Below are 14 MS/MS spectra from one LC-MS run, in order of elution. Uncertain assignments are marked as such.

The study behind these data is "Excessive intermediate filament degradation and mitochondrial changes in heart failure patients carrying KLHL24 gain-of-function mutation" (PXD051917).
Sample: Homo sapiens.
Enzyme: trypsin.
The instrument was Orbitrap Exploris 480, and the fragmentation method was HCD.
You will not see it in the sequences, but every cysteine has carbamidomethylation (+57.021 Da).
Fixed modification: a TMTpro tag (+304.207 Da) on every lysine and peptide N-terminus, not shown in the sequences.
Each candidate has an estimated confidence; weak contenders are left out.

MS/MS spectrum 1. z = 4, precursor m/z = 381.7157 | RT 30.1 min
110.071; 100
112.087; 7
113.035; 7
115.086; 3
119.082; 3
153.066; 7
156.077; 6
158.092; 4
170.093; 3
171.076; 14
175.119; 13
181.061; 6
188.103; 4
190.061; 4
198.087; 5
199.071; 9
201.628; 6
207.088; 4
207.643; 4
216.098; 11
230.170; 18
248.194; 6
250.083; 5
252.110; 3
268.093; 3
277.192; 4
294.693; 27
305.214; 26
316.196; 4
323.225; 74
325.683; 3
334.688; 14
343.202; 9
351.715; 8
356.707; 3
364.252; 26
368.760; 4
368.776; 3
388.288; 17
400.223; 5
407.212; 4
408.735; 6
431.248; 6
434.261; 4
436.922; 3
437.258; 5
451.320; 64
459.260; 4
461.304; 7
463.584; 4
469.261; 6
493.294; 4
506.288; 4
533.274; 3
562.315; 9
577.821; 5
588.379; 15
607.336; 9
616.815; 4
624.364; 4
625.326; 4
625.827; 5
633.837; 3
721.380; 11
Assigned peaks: 451.320 y1 +K, 588.379 y2 +H, 294.693 y2++, 351.715 y3++ +N, 408.735 y4++ +N, 459.260 y5++ +T, 607.336 b3 +TNS, 343.202 y3-NH3++, 400.223 y4-NH3++, 110.071 immonium H, 305.214 intact tag
First choice: TNSTNNHK
How sure: high, 99%
Alternatives: none close
PTMs: only the fixed ones | Error: -0.8 ppm | Explained intensity: 40% | Backbone bonds with an ion: 5 of 7 | Protein: Neuroplastin (NPTN, Q9Y639) | Protein positions: 381-388 | Order not fixed by the main ion series: T1-S3

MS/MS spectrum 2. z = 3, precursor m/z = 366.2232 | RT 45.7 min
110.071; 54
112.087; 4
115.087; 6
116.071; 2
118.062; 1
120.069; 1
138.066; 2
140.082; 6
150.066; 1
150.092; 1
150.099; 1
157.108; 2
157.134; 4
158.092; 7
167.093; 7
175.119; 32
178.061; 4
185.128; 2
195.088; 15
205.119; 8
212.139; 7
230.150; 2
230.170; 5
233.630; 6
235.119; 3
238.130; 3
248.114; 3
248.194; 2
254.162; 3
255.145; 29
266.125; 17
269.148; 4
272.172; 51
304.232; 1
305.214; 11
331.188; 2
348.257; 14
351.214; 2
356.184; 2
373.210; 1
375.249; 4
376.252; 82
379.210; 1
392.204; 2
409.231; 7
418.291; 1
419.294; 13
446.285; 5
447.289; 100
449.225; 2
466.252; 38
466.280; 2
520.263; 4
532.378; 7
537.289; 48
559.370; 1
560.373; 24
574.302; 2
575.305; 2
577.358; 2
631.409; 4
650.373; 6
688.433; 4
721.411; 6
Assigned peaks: 175.119 y1 +R, 272.172 y2 +P, 409.231 y3 +H, 205.119 y3++, 466.252 y4 +G, 233.630 y4++, 537.289 y5 +A, 269.148 y5++, 650.373 y6 +L, 721.411 y7 +A, 376.252 b1 +A, 447.289 b2 +A, 560.373 b3 +L, 631.409 b4 +A, 688.433 b5 +G, 157.108 y1-H2O, 158.092 y1-NH3, 254.162 y2-H2O, 255.145 y2-NH3, 392.204 y3-NH3, 449.225 y4-NH3, 520.263 y5-NH3, 348.257 a1, 419.294 a2, 532.378 a3, 157.134 internal AL-CO, 167.093 internal GH-CO, 185.128 internal AL, 195.088 internal GH, 235.119 internal HP, 266.125 internal AGH, 379.210 internal LAGH, 110.071 immonium H, 112.087 immonium R-NH3, 305.214 intact tag
First choice: AALAGHPR
How sure: high, 99%
Alternatives: none close
PTMs: only the fixed ones | Error: +0.4 ppm | Explained intensity: 89% | Backbone bonds with an ion: 7 of 7 | Protein: Platelet-activating factor acetylhydrolase IB subunit alpha1 (PAFAH1B3, Q15102) | Protein positions: 161-168 | Order not fixed by the main ion series: none

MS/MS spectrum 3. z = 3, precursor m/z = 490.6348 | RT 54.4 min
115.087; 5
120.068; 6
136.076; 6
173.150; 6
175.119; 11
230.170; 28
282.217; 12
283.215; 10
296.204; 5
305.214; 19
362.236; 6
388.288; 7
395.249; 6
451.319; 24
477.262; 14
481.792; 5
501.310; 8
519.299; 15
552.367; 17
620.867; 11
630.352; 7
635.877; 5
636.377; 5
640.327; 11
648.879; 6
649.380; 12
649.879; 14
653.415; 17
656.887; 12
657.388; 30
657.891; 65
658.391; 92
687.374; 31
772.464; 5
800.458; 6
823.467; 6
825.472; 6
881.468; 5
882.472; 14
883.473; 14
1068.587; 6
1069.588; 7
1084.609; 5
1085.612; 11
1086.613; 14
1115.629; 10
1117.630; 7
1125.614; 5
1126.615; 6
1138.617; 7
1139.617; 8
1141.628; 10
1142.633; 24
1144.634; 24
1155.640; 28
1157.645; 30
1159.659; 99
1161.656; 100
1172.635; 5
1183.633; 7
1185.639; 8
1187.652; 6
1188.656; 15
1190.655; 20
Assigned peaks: 451.319 y1 +K, 552.367 y2 +T, 653.415 y3 +T, 362.236 b1 +G, 636.377 y3-NH3, 501.310 b2-NH3, 630.352 b3-NH3, 687.374 b4-NH3, 800.458 b5-NH3, 305.214 intact tag
First choice: GREGITTK
How sure: fairly high, 90%
Alternatives: none close
PTMs: only the fixed ones | Error: -2.2 ppm | Explained intensity: 13% | Backbone bonds with an ion: 4 of 7 | Protein: Titin (TTN, Q8WZ42) | Protein positions: 629-636 | Order not fixed by the main ion series: R2-I5

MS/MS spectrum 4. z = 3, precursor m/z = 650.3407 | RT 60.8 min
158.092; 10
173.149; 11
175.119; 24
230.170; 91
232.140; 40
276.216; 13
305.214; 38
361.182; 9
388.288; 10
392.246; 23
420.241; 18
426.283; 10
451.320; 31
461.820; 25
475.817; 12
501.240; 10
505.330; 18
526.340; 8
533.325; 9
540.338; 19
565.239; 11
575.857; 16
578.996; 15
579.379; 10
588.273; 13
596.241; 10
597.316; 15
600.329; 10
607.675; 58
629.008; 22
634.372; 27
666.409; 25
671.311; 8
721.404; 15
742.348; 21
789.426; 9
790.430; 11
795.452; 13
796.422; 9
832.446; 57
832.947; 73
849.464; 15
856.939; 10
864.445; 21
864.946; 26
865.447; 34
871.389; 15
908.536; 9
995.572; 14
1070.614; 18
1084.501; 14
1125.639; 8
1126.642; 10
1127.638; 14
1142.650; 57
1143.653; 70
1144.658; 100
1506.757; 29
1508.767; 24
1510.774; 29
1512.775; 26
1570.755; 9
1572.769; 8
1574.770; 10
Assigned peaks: 175.119 y1 +R, 232.140 y2 +G, 361.182 y3 +E, 565.239 y5 +GM[Oxidation], 426.283 b2++ +KN, 475.817 b3++ +V, 540.338 b4++ +E, 575.857 b5++ +A, 721.404 b8++ +M[Oxidation]SG, 158.092 y1-NH3, 501.240 y5-CH4SO, 588.273 y6-CH4SO, 629.008 precursor-CH4SO+++, 305.214 intact tag
First choice: KNVEAM[Oxidation]SGM[Oxidation]EGR
How sure: fairly high, 90%
Alternatives: none close
PTMs: oxidation on M6 and oxidation on M9 | Error: -0.0 ppm | Explained intensity: 17% | Backbone bonds with an ion: 9 of 11 | Protein: Troponin I, slow skeletal muscle (TNNI1, P19237) | Protein positions: 163-174 | Order not fixed by the main ion series: K1-N2, M6-S7

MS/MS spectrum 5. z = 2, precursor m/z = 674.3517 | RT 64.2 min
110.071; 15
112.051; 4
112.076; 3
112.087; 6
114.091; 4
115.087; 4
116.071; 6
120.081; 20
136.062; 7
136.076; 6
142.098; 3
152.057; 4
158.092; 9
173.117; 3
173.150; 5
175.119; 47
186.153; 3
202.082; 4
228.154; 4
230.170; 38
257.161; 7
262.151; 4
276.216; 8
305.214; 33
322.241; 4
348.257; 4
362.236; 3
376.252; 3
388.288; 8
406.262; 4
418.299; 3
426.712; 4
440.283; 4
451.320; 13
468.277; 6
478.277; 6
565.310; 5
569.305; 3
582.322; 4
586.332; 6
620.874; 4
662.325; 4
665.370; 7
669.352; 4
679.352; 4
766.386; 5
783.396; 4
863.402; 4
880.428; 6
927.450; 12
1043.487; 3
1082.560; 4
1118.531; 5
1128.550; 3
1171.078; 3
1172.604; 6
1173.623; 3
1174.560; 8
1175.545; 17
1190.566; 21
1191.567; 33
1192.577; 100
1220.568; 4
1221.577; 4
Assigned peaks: 175.119 y1 +R, 478.277 y4 +GFV, 565.310 y5 +S, 679.352 y6 +N, 766.386 y7 +S, 880.428 y8 +N, 468.277 b1 +Y, 582.322 b2 +N, 669.352 b3 +S, 783.396 b4 +N, 927.450 b6 +SG, 158.092 y1-NH3, 257.161 y2-NH3, 662.325 y6-NH3, 863.402 y8-NH3, 440.283 a1, 112.087 immonium R-NH3, 120.081 immonium F, 136.076 immonium Y, 305.214 intact tag
First choice: YNSNSGFVR
How sure: high, 99%
Alternatives: none close
PTMs: only the fixed ones | Error: -1.1 ppm | Explained intensity: 33% | Backbone bonds with an ion: 7 of 8 | Protein: Eukaryotic elongation factor 2 kinase (EEF2K, O00418) | Protein positions: 239-247 | Order not fixed by the main ion series: F7-V8

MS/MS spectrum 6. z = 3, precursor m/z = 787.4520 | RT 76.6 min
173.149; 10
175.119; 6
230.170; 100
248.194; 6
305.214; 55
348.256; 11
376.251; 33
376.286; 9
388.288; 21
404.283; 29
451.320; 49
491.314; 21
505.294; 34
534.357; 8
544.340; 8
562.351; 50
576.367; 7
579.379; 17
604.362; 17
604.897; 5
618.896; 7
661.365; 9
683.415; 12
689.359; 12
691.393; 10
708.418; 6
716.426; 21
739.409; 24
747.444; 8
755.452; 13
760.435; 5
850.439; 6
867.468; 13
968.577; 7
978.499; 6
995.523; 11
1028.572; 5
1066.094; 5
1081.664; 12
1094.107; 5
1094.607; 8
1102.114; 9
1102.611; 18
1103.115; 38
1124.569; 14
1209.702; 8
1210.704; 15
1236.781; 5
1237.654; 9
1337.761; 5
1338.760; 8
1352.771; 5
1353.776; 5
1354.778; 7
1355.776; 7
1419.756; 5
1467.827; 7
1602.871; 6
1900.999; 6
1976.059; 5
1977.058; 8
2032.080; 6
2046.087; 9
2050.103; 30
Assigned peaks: 451.320 y1 +K, 579.379 y2 +Q, 739.409 y3 +C, 867.468 y4 +Q, 995.523 y5 +Q, 1124.569 y6 +E, 1237.654 y7 +L, 376.251 b1 +A, 505.294 b2 +E, 604.362 b3 +V, 691.393 b4 +S, 562.351 b5++ +K, 1236.781 b6 +L, 618.896 b6++, 683.415 b7++ +E, 747.444 b8++ +Q, 850.439 y4-NH3, 978.499 y5-NH3, 348.256 a1, 576.367 a3, 305.214 intact tag
First choice: AEVSKLEQQCQK
How sure: high, 99%
Alternatives: none close
PTMs: only the fixed ones | Error: -0.4 ppm | Explained intensity: 43% | Backbone bonds with an ion: 11 of 11 | Protein: Nuclear mitotic apparatus protein 1 (NUMA1, Q14980) | Protein positions: 1127-1138 | Order not fixed by the main ion series: none

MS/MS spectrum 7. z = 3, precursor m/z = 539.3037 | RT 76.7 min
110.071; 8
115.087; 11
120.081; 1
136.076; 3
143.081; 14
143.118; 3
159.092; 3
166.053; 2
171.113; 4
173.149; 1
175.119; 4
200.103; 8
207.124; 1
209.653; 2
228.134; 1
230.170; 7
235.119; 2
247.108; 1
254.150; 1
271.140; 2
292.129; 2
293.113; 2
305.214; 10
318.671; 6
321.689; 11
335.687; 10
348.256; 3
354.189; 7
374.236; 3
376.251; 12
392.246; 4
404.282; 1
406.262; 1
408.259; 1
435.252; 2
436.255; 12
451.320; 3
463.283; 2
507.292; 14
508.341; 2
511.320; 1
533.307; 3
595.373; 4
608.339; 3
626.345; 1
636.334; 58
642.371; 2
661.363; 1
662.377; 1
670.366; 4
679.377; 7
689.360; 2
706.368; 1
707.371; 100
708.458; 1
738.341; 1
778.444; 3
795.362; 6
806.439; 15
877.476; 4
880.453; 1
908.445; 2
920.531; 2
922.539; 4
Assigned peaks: 451.320 y1 +K, 595.373 y3 +GS, 708.458 y4 +I, 406.262 b1 +T, 463.283 b2 +G, 738.341 b4 +CD, 795.362 b5 +G, 908.445 b6 +I, 880.453 a6, 305.214 intact tag
First choice: TGCDGIIGSK
How sure: fairly high, 90%
Alternatives: none close
PTMs: only the fixed ones | Error: -0.2 ppm | Explained intensity: 7% | Backbone bonds with an ion: 7 of 9 | Protein: A disintegrin and metalloproteinase with thrombospondin motifs 5 (ADAMTS5, Q9UNA0) | Protein positions: 706-715 | Order not fixed by the main ion series: C3-D4, G8-S9

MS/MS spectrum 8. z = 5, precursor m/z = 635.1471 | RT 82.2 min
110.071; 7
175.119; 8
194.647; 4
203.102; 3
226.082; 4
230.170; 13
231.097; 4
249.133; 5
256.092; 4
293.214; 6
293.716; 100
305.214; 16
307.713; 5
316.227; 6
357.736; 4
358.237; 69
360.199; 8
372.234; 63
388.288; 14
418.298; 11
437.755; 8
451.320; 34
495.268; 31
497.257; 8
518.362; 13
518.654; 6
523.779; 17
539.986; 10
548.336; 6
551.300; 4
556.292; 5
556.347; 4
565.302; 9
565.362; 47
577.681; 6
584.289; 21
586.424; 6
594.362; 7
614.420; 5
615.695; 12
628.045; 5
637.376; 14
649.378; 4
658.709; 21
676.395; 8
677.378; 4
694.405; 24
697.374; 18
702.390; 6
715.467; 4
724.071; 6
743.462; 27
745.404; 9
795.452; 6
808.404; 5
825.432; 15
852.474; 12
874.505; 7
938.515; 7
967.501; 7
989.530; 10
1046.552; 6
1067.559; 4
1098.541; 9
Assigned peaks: 175.119 y1 +R, 360.199 y3 +AN, 497.257 y4 +H, 249.133 y4++, 584.289 y5 +S, 697.374 y6 +L, 825.432 y7 +Q, 938.515 y8 +I, 1067.559 y9 +E, 702.390 b10+++, 745.404 b11+++ +E, 808.404 y7-NH3, 110.071 immonium H, 305.214 intact tag
First choice: KKMEGDLNEM[Oxidation]EIQLSHANR
How sure: medium, 75%
Alternatives: KKM[Oxidation]EGDLNEMEIQLSHANR (very low, 15%)
Too few site-determining ions to place the modification firmly.

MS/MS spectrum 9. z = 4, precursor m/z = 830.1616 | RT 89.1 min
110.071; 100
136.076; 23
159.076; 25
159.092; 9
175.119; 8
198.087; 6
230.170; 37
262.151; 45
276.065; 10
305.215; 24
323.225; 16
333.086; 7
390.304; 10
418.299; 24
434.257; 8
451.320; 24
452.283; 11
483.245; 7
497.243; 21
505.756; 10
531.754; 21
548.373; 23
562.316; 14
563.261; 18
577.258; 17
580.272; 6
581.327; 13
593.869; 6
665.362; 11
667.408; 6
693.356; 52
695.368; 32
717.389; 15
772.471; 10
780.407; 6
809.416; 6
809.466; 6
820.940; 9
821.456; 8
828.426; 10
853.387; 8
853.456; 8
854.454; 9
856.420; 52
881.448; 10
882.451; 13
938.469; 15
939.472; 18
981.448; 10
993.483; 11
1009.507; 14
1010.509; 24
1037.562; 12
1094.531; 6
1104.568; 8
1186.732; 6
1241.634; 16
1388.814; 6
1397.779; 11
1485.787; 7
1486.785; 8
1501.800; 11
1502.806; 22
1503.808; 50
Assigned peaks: 451.320 y1 +K, 1186.732 y5, 593.869 y5++, 667.408 y6++ +F, 772.471 y8++ +PL, 434.257 b1 +E, 562.316 b3 +AG, 693.356 b4 +M, 856.420 b5 +Y, 993.483 b6 +H, 497.243 b6++, 577.258 b7++ +C, 665.362 a4, 828.426 a5, 110.071 immonium H, 136.076 immonium Y, 305.215 intact tag
First choice: EAGMYHCVCCDSPLFSSEKK
How sure: high, 99%
Alternatives: none close
PTMs: only the fixed ones | Error: +0.1 ppm | Explained intensity: 37% | Backbone bonds with an ion: 10 of 19 | Protein: Methionine-R-sulfoxide reductase B2, mitochondrial (MSRB2, Q9Y3D2) | Protein positions: 84-103 | Order not fixed by the main ion series: A2-G3, V8-S12, P13-L14, S16-K19
Further peaks fit a co-eluting peptide: DCLCQLCAQPMSSSPK, 3+, precursor 830.74. Ions: 548.373 y2, 580.272 b2, 809.466 y5, 853.387 b4, 981.448 b5, 1037.562 y7, 1094.531 b6

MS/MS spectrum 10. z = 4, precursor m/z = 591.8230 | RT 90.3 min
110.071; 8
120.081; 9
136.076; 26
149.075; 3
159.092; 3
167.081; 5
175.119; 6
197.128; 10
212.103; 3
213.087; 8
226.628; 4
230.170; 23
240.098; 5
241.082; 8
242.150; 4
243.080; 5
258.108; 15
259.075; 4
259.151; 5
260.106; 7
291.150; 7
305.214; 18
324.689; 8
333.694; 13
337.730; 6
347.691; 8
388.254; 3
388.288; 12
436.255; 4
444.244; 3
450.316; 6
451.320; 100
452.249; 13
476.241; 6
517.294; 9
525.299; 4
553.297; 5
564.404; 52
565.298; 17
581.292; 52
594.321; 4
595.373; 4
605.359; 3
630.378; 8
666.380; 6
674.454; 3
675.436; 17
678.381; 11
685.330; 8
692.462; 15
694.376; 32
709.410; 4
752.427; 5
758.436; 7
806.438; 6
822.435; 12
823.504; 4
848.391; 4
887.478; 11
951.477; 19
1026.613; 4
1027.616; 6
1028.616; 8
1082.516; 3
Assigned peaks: 451.320 y1 +K, 709.410 y3 +EE, 525.299 b2 +GY, 685.330 b3 +C, 848.391 b4 +Y, 120.081 immonium F, 136.076 immonium Y, 305.214 intact tag
First choice: GYCYVEFKEEK
How sure: fairly high, 95%
Alternatives: none close
PTMs: only the fixed ones | Error: -1.0 ppm | Explained intensity: 24% | Backbone bonds with an ion: 5 of 10 | Protein: Spliceosome associated factor 3, U4/U6 recycling protein (SART3, Q15020) | Protein positions: 747-757 | Order not fixed by the main ion series: G1-Y2, V5-K8
Further peaks fit a co-eluting peptide: M[Oxidation]ELQEMQLK, 3+, precursor 591.99. Ions: 564.404 y2, 581.292 b2, 692.462 y3, 694.376 b3, 822.435 b4, 823.504 y4, 951.477 b5, 1082.516 b6

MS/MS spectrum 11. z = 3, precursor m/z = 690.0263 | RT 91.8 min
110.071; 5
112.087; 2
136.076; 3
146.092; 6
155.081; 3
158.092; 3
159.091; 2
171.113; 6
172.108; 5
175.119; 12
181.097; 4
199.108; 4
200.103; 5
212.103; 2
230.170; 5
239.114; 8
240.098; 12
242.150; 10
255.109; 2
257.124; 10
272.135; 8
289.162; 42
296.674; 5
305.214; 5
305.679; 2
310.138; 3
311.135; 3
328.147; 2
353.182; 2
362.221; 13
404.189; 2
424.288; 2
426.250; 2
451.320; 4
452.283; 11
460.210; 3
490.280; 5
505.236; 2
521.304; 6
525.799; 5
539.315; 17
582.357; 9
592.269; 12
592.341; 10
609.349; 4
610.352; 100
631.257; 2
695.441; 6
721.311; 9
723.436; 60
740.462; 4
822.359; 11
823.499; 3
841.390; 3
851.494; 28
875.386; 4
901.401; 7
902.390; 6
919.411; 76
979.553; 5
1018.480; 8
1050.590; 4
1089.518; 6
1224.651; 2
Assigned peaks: 175.119 y1 +R, 289.162 y2 +N, 404.189 y3 +D, 505.236 y4 +T, 592.269 y5 +S, 721.311 y6 +E, 822.359 y7 +T, 919.411 y8 +P, 460.210 y8++, 1018.480 y9 +V, 1089.518 y10 +A, 452.283 b1 +F, 539.315 b2 +S, 610.352 b3 +A, 723.436 b4 +L, 851.494 b5 +Q, 979.553 b6 +Q, 1050.590 b7 +A, 158.092 y1-NH3, 272.135 y2-NH3, 901.401 y8-H2O, 902.390 y8-NH3, 521.304 b2-H2O, 592.341 b3-H2O, 424.288 a1, 582.357 a3, 695.441 a4, 823.499 a5, 171.113 internal AV, 172.108 internal QA-CO, 181.097 internal PT-H2O, 199.108 internal PT, 200.103 internal QA, 242.150 internal LQ, 257.124 internal QQ, 310.138 internal PTE-H2O, 328.147 internal PTE, 631.257 internal PTESTD, 112.087 immonium R-NH3, 305.214 intact tag
First choice: FSALQQAVPTESTDNR
How sure: high, 99%
Alternatives: none close
PTMs: only the fixed ones | Error: +0.6 ppm | Explained intensity: 83% | Backbone bonds with an ion: 15 of 15 | Protein: Eukaryotic translation initiation factor 4 gamma 1 (EIF4G1, Q04637) | Protein positions: 1123-1138 | Order not fixed by the main ion series: none

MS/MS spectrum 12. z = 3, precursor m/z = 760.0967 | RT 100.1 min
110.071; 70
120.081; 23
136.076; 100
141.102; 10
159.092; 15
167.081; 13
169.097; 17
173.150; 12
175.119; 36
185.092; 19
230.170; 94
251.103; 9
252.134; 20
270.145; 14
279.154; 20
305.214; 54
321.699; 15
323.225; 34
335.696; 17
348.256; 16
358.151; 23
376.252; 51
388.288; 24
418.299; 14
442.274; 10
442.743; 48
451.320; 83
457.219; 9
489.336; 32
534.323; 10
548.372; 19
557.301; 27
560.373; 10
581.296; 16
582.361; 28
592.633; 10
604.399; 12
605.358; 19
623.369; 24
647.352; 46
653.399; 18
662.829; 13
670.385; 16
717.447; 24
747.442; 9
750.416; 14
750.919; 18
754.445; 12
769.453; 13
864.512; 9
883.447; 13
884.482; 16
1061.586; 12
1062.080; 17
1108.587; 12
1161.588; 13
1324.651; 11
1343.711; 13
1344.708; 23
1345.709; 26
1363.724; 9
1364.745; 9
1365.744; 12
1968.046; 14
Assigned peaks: 451.320 y1 +K, 623.369 y3 +GD, 376.252 b1 +A, 489.336 b2 +L, 717.447 b4 +LD, 864.512 b5 +F, 1108.587 b7 +ED, 605.358 y3-H2O, 348.256 a1, 120.081 immonium F, 305.214 intact tag
First choice: ALLDFEDKDGDK
How sure: high, 99%
Alternatives: none close
PTMs: only the fixed ones | Error: +0.4 ppm | Explained intensity: 24% | Backbone bonds with an ion: 7 of 11 | Protein: Major vault protein (MVP, Q14764) | Protein positions: 125-136 | Order not fixed by the main ion series: L3-D4, E6-D7, K8-D9, G10-D11

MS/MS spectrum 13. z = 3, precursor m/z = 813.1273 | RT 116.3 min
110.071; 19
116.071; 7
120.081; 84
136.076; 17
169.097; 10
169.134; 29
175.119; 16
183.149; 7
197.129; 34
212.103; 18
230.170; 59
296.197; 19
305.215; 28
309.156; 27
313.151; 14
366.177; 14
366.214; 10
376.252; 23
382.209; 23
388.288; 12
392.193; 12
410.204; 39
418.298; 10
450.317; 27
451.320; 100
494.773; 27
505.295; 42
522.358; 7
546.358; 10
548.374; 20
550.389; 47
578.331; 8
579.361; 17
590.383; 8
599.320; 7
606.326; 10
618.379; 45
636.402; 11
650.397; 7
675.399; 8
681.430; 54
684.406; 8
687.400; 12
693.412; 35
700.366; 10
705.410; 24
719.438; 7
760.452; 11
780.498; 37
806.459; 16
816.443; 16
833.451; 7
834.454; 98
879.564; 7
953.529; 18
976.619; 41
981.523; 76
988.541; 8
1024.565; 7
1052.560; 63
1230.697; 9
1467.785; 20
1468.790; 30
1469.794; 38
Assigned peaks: 451.320 y1 +K, 550.389 y2 +V, 681.430 y3 +M, 780.498 y4 +V, 879.564 y5 +V, 976.619 y6 +P, 693.412 y10++, 376.252 b1 +A, 505.295 b2 +E, 618.379 b3 +I, 705.410 b4 +S, 834.454 b5 +E, 981.523 b6 +F, 1052.560 b7 +A, 684.406 y10-H2O++, 687.400 b4-H2O, 816.443 b5-H2O, 590.383 a3, 806.459 a5, 953.529 a6, 1024.565 a7, 169.097 internal AP, 169.134 internal PV-CO, 197.129 internal PV, 212.103 internal PN, 296.197 internal PVV, 309.156 internal PPN, 313.151 internal PNT, 410.204 internal PPNT, 606.326 internal PPNTPV, 120.081 immonium F, 305.215 intact tag
First choice: AEISEFAPPNTPVVMVK
How sure: high, 99%
Alternatives: none close
PTMs: only the fixed ones | Error: +0.7 ppm | Explained intensity: 69% | Backbone bonds with an ion: 13 of 16 | Protein: Protocadherin Fat 1 (FAT1, Q14517) | Protein positions: 374-390 | Order not fixed by the main ion series: P8-T11

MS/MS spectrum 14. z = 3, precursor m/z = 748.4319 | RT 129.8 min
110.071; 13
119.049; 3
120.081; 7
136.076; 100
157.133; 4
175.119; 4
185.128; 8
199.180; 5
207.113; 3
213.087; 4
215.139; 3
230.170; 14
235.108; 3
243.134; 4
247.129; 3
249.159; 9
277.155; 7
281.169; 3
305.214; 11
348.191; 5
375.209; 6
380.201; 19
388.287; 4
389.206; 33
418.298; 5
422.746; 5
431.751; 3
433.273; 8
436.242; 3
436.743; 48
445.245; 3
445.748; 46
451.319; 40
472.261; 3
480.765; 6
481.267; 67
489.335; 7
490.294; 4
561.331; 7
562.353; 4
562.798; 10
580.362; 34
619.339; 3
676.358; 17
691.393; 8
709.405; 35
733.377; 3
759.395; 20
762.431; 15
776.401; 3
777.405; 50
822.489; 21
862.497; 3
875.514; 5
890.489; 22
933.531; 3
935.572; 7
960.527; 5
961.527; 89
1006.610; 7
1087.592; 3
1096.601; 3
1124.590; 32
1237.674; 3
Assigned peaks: 451.319 y1 +K, 580.362 y2 +E, 709.405 y3 +E, 822.489 y4 +L, 935.572 y5 +L, 1006.610 y6 +A, 433.273 b1 +Q, 490.294 b2 +G, 561.331 b3 +A, 676.358 b4 +D, 777.405 b5 +T, 890.489 b6 +L, 961.527 b7 +A, 1124.590 b8 +Y, 1237.674 b9 +I, 562.353 y2-H2O, 691.393 y3-H2O, 759.395 b5-H2O, 862.497 a6, 933.531 a7, 1096.601 a8, 157.133 internal LA-CO, 185.128 internal LA, 207.113 internal AY-CO, 215.139 internal TL, 235.108 internal AY, 243.134 internal LE, 249.159 internal YI-CO, 277.155 internal YI, 348.191 internal LAY, 136.076 immonium Y, 305.214 intact tag
First choice: QGADTLAYIALLEEK
How sure: high, 99%
Alternatives: none close
PTMs: only the fixed ones | Error: +1.5 ppm | Explained intensity: 61% | Backbone bonds with an ion: 14 of 14 | Protein: Metaxin-3 (MTX3, Q5HYI7) | Protein positions: 88-102 | Order not fixed by the main ion series: none